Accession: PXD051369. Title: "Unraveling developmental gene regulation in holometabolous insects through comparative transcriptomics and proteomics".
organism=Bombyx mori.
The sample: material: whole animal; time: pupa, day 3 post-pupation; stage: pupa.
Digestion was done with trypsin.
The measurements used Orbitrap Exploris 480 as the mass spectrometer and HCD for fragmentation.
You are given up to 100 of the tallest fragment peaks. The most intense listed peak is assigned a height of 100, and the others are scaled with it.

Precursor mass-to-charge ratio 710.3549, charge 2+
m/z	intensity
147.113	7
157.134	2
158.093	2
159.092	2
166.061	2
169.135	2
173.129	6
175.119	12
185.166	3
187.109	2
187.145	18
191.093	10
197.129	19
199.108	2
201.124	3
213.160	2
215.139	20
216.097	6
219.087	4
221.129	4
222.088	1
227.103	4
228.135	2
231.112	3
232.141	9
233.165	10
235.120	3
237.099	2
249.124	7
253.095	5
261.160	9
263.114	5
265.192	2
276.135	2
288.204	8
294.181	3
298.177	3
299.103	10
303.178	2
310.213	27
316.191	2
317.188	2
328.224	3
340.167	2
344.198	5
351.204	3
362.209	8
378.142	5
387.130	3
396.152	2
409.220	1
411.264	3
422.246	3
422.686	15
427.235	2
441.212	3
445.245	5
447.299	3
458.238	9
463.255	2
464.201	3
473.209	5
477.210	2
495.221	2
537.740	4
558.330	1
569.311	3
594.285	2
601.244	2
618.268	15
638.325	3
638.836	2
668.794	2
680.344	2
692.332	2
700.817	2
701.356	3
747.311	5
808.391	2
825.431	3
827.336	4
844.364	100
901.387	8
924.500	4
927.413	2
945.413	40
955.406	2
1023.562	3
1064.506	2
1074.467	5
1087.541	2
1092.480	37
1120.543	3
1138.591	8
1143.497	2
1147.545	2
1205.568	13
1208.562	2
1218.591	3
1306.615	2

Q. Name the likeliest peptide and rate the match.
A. LTLFTPEC[+57.0215]PEGR - 0.99

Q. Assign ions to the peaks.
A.
- y1-NH3, 158.093
- y1, 175.119
- a2, 187.145
- b2-H2O, 197.129
- TP internal, 199.108
- b2, 215.139
- FT-CO internal, 221.129
- PE internal, 227.103
- FT-H2O internal, 231.112
- y2, 232.141
- LF-CO internal, 233.165
- FT internal, 249.124
- LF internal, 261.160
- b3-H2O, 310.213
- b3, 328.224
- TLF-H2O internal, 344.198
- TLF internal, 362.209
- y7²⁺, 422.686
- y4-NH3, 441.212
- y4, 458.238
- TLFT internal, 463.255
- y8-H2O²⁺, 464.201
- y8²⁺, 473.209
- y9-H2O²⁺, 537.740
- b5-H2O, 558.330
- y10-H2O²⁺, 594.285
- y5-NH3, 601.244
- y5, 618.268
- y6, 747.311
- y7-NH3, 827.336
- y7, 844.364
- y8, 945.413
- y9-H2O, 1074.467
- y9, 1092.480
- y10, 1205.568
- y11, 1306.615

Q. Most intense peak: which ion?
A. Ion y7 is the peak at m/z 844.364: the last 7 residues (PECPEGR), charge 1+.

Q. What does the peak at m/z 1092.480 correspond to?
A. m/z: 1092.480 | Ion: y9 | Description: the last 9 residues (FTPECPEGR), charge 1+

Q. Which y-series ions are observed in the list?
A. y1, y2, y4, y5, y6, y7, y8, y9, y10 and y11.